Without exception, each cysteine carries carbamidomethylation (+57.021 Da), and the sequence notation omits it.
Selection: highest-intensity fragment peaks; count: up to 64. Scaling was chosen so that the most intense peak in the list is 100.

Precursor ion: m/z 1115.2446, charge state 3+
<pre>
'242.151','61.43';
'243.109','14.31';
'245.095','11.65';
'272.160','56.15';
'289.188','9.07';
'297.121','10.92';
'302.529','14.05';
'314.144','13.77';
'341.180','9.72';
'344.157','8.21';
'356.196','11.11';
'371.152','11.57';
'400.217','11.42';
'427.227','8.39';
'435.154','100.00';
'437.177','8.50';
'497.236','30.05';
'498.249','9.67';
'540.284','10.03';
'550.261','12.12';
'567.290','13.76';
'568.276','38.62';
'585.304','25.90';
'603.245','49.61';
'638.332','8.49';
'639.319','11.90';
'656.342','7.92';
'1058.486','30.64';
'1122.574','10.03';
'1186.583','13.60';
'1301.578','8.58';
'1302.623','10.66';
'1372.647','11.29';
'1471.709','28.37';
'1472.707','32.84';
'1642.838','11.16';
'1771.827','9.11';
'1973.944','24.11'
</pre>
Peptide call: SALQNAASIAALFLTTEAVVADKPEKTPAPM(ox)GD, probability 0.90
Elemental formula: C146H239N37O50S
Calculated mass: 3342.7017 Da
Cleavages seen: 11 of 32
Residues whose order the peaks leave open: S1-L3, N5-A6, S8-V19, P24-T27, P28-A29, P30-D33
What each peak is:
<pre>
'242.151','61.43' [int LQ];
'243.109','14.31' [int QN];
'245.095','11.65' [int PM(ox)];
'272.160','56.15' [b3];
'289.188','9.07' [unassigned];
'297.121','10.92' [unassigned];
'302.529','14.05' [unassigned];
'314.144','13.77' [int QNA];
'341.180','9.72' [int DKP];
'344.157','8.21' [int NAAS];
'356.196','11.11' [int LQN];
'371.152','11.57' [unassigned];
'400.217','11.42' [b4];
'427.227','8.39' [unassigned];
'435.154','100.00' [y4];
'437.177','8.50' [unassigned];
'497.236','30.05' [b5-NH3];
'498.249','9.67' [unassigned];
'540.284','10.03' [unassigned];
'550.261','12.12' [unassigned];
'567.290','13.76' [b6-H2O];
'568.276','38.62' [b6-NH3];
'585.304','25.90' [b6];
'603.245','49.61' [y6];
'638.332','8.49' [b7-H2O];
'639.319','11.90' [b7-NH3];
'656.342','7.92' [b7];
'1058.486','30.64' [y10];
'1122.574','10.03' [y11-CH4SO];
'1186.583','13.60' [y11];
'1301.578','8.58' [y12];
'1302.623','10.66' [unassigned];
'1372.647','11.29' [y13];
'1471.709','28.37' [y14];
'1472.707','32.84' [y14 13C];
'1642.838','11.16' [unassigned];
'1771.827','9.11' [unassigned];
'1973.944','24.11' [unassigned]
</pre>

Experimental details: Sampled organism(s): Microbacterium sp. The sample: strain: HG3. Enzymatic digestion was performed using trypsin. MS used: Q Exactive HF.